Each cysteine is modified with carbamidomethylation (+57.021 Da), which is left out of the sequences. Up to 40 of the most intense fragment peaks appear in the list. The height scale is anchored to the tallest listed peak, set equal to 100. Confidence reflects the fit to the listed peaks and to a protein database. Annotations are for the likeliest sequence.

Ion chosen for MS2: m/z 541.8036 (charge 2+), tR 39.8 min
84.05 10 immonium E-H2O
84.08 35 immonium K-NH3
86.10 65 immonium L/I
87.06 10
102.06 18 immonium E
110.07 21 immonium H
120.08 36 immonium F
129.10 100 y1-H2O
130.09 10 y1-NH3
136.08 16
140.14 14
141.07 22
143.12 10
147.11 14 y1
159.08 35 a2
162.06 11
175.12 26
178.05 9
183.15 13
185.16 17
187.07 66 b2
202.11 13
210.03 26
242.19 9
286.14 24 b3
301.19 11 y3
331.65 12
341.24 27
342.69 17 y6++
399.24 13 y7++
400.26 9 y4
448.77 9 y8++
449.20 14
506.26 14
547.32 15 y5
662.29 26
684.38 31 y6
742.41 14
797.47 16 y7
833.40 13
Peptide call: GEVIHFVGPK - 0.99
Chemical formula: C51H79N13O13
Mass error: +0.6 ppm
Share of listed intensity explained: 64%
Protein: Nascent polypeptide-associated complex subunit beta (Esi_0063_0123, D7G5C4)
Position in protein: 66-75
Organism: Ectocarpus siliculosus
Precursor neutral mass: 1081.593 Da
Residues the ladder does not order: G1-E2, G8-P9

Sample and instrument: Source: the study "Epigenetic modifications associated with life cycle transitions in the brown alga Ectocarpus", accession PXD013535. The sample comes from Ectocarpus siliculosus. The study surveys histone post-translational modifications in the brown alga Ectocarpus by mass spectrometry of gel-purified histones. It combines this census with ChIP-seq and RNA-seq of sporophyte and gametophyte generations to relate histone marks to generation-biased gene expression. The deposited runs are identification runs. Conditions of this sample: strain: Ec32; material: histones from isolated nuclei; extract: acid-extracted histones, SDS-PAGE gel band, protease digest. The proteins had been digested by trypsin. MS instrument: Q Exactive HF-X | fragmentation: HCD.